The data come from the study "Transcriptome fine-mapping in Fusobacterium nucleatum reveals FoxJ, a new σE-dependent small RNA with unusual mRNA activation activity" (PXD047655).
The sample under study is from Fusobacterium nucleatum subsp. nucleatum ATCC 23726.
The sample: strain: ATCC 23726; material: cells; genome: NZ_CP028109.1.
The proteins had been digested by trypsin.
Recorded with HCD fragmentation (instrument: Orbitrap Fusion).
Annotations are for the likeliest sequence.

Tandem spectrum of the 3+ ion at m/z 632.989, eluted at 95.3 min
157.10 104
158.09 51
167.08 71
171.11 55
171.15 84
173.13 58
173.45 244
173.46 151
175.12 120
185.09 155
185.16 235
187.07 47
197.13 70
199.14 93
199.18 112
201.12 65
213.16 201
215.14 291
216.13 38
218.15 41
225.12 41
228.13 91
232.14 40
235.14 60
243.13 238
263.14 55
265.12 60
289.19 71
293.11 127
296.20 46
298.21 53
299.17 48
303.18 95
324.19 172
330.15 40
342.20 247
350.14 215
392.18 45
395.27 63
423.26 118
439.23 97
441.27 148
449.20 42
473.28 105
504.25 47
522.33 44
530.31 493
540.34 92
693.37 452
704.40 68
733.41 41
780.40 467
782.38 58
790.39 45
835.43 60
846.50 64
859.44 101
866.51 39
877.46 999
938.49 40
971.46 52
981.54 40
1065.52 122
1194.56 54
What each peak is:
877.46 → y9
530.31 → y6
780.40 → y8
693.37 → y7
215.14 → a2
342.20 → b3
243.13 → b2
185.16 → internal IV-CO
350.14 → internal YEG
213.16 → internal IV
324.19 → b3-H2O
185.09 → internal PS
441.27 → b4
293.11 → internal YE
1065.52 → y11
175.12 → y1
423.26 → b4-H2O
473.28 → y5
157.10 → internal PS-CO
859.44 → y9-H2O
439.23 → y9++
303.18 → y3
199.14 → internal VV
540.34 → b5
228.13 → internal GGL
171.15 → internal VV-CO
167.08 → internal PS-H2O
235.14 → internal VY-CO
265.12 → internal YE-CO
263.14 → internal VY
171.11 → internal GL
1194.56 → y12
298.21 → internal VVV
158.09 → y1-NH3
299.17 → internal GGLA
187.07 → internal EG
392.18 → internal VYE
522.33 → b5-H2O
449.20 → internal VYEG
225.12 → b2-H2O
232.14 → y2
Candidate: EIVVVYEGMPSYGGLAGR (weak, 50%); or ELVVVYEGMPSYGGLAGR (weak, 50%)
Leucine and isoleucine cannot be told apart here.